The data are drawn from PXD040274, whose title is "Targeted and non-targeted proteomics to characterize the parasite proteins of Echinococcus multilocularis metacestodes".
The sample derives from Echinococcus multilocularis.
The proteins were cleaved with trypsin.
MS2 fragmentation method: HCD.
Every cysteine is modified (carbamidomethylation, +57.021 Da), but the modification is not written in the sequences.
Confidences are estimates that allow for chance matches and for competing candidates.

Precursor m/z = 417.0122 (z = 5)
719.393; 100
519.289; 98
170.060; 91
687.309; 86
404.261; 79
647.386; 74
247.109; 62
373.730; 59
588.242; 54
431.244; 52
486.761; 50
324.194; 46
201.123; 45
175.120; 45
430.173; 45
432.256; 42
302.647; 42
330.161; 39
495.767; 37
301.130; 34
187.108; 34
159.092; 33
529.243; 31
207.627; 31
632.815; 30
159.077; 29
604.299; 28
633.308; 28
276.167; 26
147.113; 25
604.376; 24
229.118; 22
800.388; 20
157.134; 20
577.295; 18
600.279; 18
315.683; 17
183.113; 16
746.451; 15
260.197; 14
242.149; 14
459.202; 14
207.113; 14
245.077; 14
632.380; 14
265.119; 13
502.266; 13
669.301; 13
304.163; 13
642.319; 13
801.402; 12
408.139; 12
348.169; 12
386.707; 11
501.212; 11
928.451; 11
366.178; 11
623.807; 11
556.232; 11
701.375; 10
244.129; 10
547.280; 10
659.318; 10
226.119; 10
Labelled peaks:
- 175.120: y1
- 276.167: y2
- 404.261: y3
- 519.289: y4
- 647.386: y5
- 324.194: y5 2+
- 746.451: y6
- 373.730: y6 2+
- 431.244: y7 2+
- 495.767: y8 2+
- 577.295: y9 2+
- 159.077: b2
- 459.202: b4
- 588.242: b5
- 687.309: b6
- 800.388: b7
- 928.451: b8
- 502.266: y4-NH3
- 315.683: y5-NH3 2+
- 486.761: y8-H2O 2+
- 632.815: y10-NH3 2+
- 669.301: b6-H2O
- 659.318: a6
- 201.123: internal EV-CO
- 229.118: internal EV
- 242.149: internal LQ
- 244.129: internal KD
- 245.077: internal ED
- 301.130: internal YH
- 348.169: internal HEV-H2O
- 366.178: internal HEV
- 408.139: internal YED
- 430.173: internal YHE
- 501.212: internal AYHE
- 529.243: internal YHEV
Candidate: SAYHEVLQYEDVKDKTR
Certainty: 99%
Alternatives: none
PTMs: none; Elemental formula: C91H141N25O31; Monoisotopic mass: 2080.0225 Da; Error: +1.0 ppm; Share of listed intensity explained: 60%; Cleavages seen: 14 of 16; Observed mass: 2080.025 Da; Residues the ladder does not order: S1-A2, Y3-H4